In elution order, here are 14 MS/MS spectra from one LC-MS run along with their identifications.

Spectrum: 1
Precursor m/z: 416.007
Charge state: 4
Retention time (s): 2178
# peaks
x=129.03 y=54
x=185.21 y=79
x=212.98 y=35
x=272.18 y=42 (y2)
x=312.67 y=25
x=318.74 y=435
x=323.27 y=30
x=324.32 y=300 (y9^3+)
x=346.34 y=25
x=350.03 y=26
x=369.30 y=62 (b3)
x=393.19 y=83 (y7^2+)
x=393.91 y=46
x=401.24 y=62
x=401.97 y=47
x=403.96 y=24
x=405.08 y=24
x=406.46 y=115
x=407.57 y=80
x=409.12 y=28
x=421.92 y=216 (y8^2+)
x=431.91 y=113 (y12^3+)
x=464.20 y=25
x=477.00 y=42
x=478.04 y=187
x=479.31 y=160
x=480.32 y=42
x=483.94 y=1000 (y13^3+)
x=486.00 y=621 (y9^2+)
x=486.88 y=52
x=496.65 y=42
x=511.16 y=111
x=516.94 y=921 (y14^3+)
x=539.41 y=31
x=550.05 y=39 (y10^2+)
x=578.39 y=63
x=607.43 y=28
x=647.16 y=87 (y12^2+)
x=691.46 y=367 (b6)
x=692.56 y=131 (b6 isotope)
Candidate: IVRPPKKGSAAQRPR (confidence 99%)
Matched intensity: 67%

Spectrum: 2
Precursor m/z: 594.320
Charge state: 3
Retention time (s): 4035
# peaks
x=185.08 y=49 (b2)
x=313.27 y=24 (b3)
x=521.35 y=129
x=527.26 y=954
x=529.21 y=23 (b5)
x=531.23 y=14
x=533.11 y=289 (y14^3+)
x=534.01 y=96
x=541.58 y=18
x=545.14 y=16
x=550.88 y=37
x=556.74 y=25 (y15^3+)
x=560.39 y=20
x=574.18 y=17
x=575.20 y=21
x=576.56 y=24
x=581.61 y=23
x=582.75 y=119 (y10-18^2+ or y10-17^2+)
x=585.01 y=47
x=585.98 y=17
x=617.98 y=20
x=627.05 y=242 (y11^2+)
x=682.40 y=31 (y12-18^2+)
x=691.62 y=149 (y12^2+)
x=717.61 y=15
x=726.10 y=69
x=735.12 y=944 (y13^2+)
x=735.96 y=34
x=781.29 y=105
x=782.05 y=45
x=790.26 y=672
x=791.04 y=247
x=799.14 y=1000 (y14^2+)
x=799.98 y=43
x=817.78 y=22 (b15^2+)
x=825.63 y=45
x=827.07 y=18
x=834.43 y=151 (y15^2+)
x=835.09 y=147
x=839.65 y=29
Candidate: LAQSEADILHEAVKEK (confidence 99%)
Matched intensity: 51%

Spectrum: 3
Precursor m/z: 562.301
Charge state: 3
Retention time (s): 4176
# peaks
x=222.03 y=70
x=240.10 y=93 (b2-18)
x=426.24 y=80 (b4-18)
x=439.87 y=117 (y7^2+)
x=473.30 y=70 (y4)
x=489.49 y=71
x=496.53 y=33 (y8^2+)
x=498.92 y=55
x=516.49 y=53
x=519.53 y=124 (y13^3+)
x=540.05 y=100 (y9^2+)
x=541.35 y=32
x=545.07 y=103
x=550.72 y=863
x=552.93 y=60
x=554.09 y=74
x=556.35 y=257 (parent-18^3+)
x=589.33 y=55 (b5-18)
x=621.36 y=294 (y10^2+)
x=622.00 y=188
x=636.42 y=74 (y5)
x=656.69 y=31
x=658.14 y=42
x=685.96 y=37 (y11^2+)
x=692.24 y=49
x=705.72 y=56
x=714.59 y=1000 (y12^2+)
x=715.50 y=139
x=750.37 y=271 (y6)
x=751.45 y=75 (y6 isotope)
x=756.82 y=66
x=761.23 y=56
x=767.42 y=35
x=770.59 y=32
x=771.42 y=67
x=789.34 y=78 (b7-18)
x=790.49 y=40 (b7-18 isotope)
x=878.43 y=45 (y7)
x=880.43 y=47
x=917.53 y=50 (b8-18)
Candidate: EKGEYSIKNYLNVK (confidence 99%)
Matched intensity: 57%

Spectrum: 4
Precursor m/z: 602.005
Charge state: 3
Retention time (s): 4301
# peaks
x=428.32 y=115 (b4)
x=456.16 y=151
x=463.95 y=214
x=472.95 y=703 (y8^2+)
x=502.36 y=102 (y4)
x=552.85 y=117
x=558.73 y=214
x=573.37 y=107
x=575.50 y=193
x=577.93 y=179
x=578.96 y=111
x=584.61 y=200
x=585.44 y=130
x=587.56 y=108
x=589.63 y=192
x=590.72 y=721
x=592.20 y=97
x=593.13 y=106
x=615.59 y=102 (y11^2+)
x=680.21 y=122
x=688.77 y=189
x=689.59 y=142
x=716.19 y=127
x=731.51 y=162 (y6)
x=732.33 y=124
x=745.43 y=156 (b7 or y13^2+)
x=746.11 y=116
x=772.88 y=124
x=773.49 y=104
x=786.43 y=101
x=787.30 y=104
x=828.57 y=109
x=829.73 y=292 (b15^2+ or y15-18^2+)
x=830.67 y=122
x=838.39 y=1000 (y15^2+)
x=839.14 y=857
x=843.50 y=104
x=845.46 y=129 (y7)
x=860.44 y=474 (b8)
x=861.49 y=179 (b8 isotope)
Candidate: KGELFLGDVNTQLKNK (confidence 99%)
Matched intensity: 39%

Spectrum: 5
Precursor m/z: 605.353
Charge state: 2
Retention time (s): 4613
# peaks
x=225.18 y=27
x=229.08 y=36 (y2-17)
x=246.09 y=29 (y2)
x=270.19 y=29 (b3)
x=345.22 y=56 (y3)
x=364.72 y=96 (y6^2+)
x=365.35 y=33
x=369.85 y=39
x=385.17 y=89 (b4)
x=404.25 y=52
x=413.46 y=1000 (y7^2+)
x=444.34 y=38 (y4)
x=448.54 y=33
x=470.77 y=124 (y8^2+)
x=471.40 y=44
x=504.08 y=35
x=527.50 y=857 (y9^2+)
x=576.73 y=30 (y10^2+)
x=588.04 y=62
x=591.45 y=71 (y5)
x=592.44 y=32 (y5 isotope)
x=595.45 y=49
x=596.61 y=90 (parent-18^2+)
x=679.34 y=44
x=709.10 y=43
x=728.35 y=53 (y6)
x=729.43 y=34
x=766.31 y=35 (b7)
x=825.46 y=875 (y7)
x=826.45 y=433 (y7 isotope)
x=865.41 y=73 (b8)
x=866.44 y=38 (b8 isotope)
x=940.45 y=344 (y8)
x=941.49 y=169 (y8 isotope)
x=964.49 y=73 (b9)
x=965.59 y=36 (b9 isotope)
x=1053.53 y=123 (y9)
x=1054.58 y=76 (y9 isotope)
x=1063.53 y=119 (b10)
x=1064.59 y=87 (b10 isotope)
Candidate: GVIDPHFVVVK (confidence 99%)
Matched intensity: 91%

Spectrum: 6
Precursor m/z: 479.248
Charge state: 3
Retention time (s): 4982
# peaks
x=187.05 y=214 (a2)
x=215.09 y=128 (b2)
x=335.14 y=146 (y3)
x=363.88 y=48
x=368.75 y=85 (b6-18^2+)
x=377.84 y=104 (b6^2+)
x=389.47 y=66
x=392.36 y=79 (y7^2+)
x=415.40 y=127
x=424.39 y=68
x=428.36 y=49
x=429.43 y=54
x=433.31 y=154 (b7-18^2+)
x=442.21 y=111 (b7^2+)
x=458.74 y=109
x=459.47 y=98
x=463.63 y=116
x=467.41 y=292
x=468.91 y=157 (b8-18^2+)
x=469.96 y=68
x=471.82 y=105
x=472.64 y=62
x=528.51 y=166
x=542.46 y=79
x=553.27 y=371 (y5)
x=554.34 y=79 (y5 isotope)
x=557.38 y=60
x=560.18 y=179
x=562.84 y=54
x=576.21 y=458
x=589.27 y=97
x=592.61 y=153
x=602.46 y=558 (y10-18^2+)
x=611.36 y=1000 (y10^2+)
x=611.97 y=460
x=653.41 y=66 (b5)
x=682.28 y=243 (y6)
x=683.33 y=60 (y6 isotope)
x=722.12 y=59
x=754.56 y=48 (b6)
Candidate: TIKFYTEAFGMK (confidence 90%)
Matched intensity: 54%

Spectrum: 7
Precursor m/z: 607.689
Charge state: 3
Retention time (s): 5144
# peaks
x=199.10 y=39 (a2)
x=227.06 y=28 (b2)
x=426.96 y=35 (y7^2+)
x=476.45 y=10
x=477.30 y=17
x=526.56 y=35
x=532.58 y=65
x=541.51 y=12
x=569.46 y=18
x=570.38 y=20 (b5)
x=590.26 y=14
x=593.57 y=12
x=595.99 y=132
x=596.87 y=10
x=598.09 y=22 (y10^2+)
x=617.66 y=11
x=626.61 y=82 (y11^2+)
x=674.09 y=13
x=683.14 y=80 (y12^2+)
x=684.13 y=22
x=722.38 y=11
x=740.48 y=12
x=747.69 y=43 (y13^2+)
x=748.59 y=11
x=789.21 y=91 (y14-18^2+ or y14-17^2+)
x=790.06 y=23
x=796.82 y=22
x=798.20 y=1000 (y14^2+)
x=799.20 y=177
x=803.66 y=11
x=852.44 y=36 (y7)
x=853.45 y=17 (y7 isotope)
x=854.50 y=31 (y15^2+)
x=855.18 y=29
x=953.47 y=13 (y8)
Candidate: LITELGIKTPADKFFK (confidence 85%); alternatively IITELGIKTPADKFFK (confidence 15%)
Matched intensity: 70%

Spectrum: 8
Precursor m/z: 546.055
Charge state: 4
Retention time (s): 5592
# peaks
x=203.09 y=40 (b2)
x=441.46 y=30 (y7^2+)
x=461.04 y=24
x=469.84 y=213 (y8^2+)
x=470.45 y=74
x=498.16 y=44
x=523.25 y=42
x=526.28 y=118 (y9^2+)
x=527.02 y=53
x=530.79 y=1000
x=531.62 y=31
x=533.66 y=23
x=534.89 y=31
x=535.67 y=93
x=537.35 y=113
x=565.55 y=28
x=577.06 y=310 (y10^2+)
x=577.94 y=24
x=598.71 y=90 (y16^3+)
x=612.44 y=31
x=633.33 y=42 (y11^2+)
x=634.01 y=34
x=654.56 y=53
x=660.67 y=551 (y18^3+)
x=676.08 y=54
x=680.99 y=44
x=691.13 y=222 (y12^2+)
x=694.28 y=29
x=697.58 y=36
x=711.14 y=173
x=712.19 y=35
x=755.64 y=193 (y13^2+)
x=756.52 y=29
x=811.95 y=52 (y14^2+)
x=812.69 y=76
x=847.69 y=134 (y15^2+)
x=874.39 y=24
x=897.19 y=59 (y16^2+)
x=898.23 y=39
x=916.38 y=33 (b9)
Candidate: TTGEVALEDITLGVIHTQKR (confidence 99%)
Matched intensity: 48%

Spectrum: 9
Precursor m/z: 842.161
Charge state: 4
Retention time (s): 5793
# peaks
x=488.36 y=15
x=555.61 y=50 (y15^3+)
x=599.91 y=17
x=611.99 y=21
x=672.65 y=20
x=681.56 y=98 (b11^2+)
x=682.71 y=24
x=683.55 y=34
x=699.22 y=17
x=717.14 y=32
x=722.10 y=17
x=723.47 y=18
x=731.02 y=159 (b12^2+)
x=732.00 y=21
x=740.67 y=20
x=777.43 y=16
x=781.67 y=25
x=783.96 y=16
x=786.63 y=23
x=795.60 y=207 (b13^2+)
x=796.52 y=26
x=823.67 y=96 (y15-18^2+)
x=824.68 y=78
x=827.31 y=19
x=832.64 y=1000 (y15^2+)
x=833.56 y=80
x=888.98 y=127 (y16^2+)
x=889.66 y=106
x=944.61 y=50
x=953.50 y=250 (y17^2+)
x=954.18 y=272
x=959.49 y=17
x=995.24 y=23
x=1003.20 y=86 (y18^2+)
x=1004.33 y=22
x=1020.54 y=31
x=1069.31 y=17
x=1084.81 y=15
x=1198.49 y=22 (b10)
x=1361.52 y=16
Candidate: SGYFDEKLEEYVEIPSDSGITFNEKPIMK (confidence 90%)
Matched intensity: 65%

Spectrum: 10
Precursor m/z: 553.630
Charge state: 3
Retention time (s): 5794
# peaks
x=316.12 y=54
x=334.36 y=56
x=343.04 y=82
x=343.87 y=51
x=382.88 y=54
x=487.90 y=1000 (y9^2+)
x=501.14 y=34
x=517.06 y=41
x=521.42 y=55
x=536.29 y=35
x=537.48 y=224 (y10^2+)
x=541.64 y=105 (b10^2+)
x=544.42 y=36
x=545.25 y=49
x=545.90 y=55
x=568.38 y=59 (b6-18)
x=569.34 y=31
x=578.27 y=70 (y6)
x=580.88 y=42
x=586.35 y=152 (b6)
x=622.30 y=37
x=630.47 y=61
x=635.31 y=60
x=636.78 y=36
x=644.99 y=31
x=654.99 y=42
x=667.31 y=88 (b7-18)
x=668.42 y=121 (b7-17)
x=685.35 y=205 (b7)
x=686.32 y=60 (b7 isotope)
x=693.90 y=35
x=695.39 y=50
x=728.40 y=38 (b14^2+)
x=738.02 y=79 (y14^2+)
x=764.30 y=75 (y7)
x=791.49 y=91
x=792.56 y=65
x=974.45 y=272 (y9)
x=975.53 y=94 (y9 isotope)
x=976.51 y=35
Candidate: ALSSNLVPLWDSATGK (confidence 90%)
Matched intensity: 68%

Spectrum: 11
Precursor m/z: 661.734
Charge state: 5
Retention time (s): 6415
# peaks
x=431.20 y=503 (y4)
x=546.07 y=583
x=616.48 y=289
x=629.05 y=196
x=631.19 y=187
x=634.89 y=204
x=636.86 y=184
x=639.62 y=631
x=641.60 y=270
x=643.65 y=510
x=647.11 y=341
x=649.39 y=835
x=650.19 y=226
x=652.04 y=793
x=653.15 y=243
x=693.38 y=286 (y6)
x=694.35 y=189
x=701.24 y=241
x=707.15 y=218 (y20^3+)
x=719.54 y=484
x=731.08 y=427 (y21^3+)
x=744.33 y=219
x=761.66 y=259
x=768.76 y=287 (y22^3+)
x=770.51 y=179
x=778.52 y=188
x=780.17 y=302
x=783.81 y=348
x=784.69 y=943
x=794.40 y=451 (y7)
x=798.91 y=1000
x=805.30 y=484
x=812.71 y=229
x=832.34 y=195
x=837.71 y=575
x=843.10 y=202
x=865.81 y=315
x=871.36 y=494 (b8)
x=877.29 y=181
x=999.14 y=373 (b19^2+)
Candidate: LGDDEFGHMLAGILKENGVKTDGITFDQGAR (confidence 90%)
Matched intensity: 20%

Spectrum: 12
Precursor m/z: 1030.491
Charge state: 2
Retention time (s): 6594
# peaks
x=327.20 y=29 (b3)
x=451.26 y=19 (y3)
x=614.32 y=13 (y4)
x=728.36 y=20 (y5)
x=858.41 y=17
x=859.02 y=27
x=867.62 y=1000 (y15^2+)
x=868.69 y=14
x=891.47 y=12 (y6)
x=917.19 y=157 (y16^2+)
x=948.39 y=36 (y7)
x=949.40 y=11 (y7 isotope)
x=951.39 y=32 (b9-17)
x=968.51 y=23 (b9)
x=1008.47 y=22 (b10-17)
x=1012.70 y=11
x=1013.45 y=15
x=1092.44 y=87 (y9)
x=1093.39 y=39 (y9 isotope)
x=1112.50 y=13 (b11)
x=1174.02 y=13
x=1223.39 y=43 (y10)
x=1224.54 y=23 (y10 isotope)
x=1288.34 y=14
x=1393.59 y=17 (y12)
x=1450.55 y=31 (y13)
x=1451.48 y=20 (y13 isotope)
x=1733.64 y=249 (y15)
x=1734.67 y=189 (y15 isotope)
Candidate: NLVPWGGLMGSGYNYFER (confidence 99%)
Matched intensity: 95%

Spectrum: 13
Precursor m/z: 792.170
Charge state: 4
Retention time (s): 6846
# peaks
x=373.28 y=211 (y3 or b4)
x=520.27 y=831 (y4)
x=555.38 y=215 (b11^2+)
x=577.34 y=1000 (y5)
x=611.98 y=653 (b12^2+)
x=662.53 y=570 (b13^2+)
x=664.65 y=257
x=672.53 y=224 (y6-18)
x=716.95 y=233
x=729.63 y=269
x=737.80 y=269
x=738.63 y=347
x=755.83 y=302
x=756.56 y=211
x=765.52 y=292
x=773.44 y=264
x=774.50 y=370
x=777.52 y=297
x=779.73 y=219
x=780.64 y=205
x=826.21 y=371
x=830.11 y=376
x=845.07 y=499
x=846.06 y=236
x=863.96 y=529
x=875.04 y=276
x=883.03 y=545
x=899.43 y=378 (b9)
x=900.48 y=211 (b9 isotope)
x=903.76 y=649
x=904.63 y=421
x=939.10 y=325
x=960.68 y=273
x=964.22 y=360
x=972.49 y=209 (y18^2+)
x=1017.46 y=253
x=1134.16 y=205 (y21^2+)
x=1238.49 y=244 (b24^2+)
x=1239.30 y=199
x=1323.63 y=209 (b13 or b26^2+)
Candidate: M(ox)GAPPKSDVPIITPNELTEADGLLLGFPTR (confidence 85%)
Matched intensity: 37%

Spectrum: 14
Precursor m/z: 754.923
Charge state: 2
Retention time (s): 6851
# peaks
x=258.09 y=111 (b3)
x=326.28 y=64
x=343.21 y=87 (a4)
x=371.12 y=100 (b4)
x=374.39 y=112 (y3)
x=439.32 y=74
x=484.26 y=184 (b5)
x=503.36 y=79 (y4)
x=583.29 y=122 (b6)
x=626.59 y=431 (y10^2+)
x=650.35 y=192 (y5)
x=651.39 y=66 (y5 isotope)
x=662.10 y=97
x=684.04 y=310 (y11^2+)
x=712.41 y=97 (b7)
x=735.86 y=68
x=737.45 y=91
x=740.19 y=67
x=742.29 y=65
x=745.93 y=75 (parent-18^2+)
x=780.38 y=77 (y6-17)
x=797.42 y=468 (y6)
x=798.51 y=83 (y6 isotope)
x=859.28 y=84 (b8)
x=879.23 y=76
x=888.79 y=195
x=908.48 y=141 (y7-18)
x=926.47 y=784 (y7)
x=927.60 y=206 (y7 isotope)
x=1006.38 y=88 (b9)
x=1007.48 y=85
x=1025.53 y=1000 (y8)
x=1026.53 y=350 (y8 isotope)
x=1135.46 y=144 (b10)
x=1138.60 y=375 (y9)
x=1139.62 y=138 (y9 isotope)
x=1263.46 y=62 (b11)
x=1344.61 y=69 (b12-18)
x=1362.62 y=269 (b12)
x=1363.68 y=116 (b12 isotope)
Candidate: AADLLVEFFEKVK (confidence 99%)
Matched intensity: 88%

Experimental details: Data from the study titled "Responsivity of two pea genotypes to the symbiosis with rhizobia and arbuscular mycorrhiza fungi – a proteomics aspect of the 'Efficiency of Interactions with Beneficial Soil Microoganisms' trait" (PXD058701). Source organism: Lathyrus oleraceus. Recorded for this sample: strain: k-3358 (low responsive); material: root; treatment: non-inoculated control; time: 4 weeks growth; medium: non-sterile soil. The digestion used trypsin. For these measurements the instrument was LTQ Orbitrap and fragmentation was done by CID. Expect fragment mass errors of up to 0.5 m/z.